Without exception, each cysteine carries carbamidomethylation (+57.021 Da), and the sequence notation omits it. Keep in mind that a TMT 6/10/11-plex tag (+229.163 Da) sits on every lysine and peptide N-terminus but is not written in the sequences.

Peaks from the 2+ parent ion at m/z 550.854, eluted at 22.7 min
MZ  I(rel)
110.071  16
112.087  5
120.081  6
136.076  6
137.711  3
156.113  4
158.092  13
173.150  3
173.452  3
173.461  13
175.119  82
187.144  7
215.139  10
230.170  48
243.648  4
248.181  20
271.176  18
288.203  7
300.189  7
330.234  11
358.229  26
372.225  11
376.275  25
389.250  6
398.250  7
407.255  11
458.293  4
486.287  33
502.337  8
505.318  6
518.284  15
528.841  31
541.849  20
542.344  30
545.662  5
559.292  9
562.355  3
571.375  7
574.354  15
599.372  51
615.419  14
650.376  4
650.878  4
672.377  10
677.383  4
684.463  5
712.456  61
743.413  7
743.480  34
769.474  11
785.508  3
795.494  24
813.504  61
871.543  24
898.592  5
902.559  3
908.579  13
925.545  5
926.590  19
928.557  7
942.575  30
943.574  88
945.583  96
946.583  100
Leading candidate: QQLITIR (likely, 75%); or QQLLTLR (unlikely, 25%)
I/L variants: identical fragment masses.
Precursor neutral mass: 1099.693 Da
Assigned peaks, assuming the first: 112.087 (immonium R-NH3), 158.092 (y1-NH3), 175.119 (y1), 187.144 (internal IT-CO), 215.139 (internal IT), 230.170 (whole tag), 271.176 (y2-NH3), 288.203 (y2), 330.234 (a1), 358.229 (b1), 372.225 (y3-NH3), 389.250 (y3), 458.293 (a2), 486.287 (b2), 502.337 (y4), 541.849 (precursor-H2O++), 542.344 (precursor-NH3++), 571.375 (a3), 599.372 (b3), 615.419 (y5), 684.463 (a4), 712.456 (b4), 743.480 (y6), 785.508 (a5), 795.494 (b5-H2O), 813.504 (b5), 898.592 (a6), 908.579 (b6-H2O), 926.590 (b6)

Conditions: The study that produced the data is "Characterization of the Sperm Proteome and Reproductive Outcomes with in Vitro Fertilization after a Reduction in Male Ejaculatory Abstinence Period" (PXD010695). The sample analysed here came from Homo sapiens. Sample conditions: material: sperm from semen; clinical group: normal. enzyme=trypsin. Tandem mass spectra were obtained on Orbitrap Fusion by means of HCD fragmentation.